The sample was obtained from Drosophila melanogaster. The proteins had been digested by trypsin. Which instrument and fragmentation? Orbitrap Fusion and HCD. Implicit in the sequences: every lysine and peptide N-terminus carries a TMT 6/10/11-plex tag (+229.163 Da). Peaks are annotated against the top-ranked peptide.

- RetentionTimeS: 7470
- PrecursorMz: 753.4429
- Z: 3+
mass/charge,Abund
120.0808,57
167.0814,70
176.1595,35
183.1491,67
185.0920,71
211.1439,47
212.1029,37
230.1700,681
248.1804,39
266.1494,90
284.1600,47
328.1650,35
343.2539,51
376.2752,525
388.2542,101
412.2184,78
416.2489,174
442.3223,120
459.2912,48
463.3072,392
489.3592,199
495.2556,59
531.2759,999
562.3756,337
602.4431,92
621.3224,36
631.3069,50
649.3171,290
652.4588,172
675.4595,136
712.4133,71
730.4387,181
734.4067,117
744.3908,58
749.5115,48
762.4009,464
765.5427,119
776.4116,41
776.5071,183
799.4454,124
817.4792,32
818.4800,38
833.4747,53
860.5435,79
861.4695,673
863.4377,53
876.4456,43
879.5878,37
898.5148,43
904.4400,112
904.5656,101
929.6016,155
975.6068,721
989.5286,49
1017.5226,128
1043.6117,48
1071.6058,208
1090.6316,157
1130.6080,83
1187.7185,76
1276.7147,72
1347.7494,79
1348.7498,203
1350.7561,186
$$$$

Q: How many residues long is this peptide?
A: Residues: 18.

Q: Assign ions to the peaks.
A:
ion	m/z
y1+	376.2752
y2+	463.3072
y3+	562.3756
y4+	675.4595
y5+	776.5071
y6+	904.5656
y9+	1187.7185
b5+	649.3171
b6+	762.4009
b7+	861.4695
b9+	1071.6058
b5-H2O+	631.3069
b6-H2O+	744.3908
a5+	621.3224
a6+	734.4067
a7+	833.4747
a9+	1043.6117
PSV-H2O internal	266.1494
PSV internal	284.1600
PSVQ internal	412.2184
intact tag	230.1700

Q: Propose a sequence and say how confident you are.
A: SMGGSIVPLPSVQTLVSK
Probability correct: 0.99